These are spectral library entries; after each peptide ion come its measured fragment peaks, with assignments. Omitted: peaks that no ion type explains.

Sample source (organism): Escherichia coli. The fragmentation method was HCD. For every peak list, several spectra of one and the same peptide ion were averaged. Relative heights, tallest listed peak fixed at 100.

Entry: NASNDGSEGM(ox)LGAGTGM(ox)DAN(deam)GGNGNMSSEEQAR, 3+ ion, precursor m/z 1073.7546
[158.093,24] "a2"
[175.119,30] "y1"
[186.089,23] "b2"
[205.065,8] "internal GM(ox)"
[246.157,26] "y2"
[255.109,8] "b3-H2O"
[273.120,7] "b3"
[320.092,8] "internal GM(ox)D"
[374.215,32] "y3"
[502.190,8] "b5"
[503.258,38] "y4"
[629.215,9] "b7-NH3"
[632.299,23] "y5"
[806.366,100] "y7"
[1051.446,17] "y9"
[1108.471,56] "y10"
[1222.509,16] "y11"
[1279.535,26] "y12"
[1336.556,34] "y13"
[1434.556,15] "y14-NH3"
[1451.581,60] "y14"
[1522.615,16] "y15"
Certainty: high

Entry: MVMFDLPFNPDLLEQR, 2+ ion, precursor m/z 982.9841
[175.119,7] "y1"
[199.181,8] "internal LL-CO"
[203.122,17] "a2"
[215.139,4] "internal LE-CO"
[217.135,3] "internal PF-CO"
[227.176,9] "internal LL"
[231.117,28] "b2"
[243.134,6] "internal LE"
[245.134,5] "internal PF"
[251.122,4] "internal MF-CO"
[279.117,4] "internal MF"
[303.178,10] "y2"
[356.219,9] "internal LLE"
[362.158,10] "b3"
[376.188,4] "internal FDL"
[394.144,22] "internal MFD"
[432.222,4] "y3"
[493.209,4] "internal VMFD"
[507.229,5] "internal MFDL"
[606.308,4] "y10-NH3++"
[614.823,3] "y10++"
[624.253,6] "b5"
[658.390,15] "y5"
[737.335,3] "b6"
[870.470,26] "y7"
[1131.582,7] "y9"
[1211.617,3] "y10-NH3"
[1228.635,100] "y10"
[1341.723,12] "y11"
[1456.753,12] "y12"
[1603.816,7] "y13"
[1734.865,3] "y14"
Certainty: high

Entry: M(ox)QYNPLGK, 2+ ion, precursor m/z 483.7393
[101.071,25] "Imm-Q"
[104.053,8] "Imm-M"
[129.102,84] "y1-H2O"
[130.087,61] "y1-NH3"
[136.076,50] "Imm-Y"
[147.113,100] "y1"
[186.125,15] "y2-H2O"
[187.109,16] "y2-NH3"
[204.134,70] "y2"
[212.104,16] "b2-CH4SO"
[268.167,9] "internal PLG"
[276.101,18] "b2"
[317.219,17] "y3"
[325.189,8] "internal NPL"
[375.169,12] "b3-CH4SO"
[414.271,56] "y4"
[439.165,10] "b3"
[489.210,27] "b4-CH4SO"
[528.317,13] "y5"
[553.212,13] "b4"
[691.382,10] "y6"
[802.418,10] "y7-NH3"
Certainty: high

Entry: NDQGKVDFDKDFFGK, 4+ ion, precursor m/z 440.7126
[129.102,100] "y1-H2O"
[130.086,20] "y1-NH3"
[147.113,26] "y1"
[186.124,23] "y2-H2O"
[187.107,7] "y2-NH3"
[204.134,44] "y2"
[213.051,10] "b2-NH3"
[351.203,26] "y3"
[371.199,11] "y6++"
[428.714,16] "y7++"
[468.239,14] "y12+++"
[498.271,21] "y4"
[502.248,36] "y8++"
[559.762,28] "y9++"
[609.295,26] "y10++"
[613.298,32] "y5"
[701.854,11] "y12++"
[741.394,15] "y6"
[856.420,16] "y7"
[1118.515,8] "y9"
Certainty: high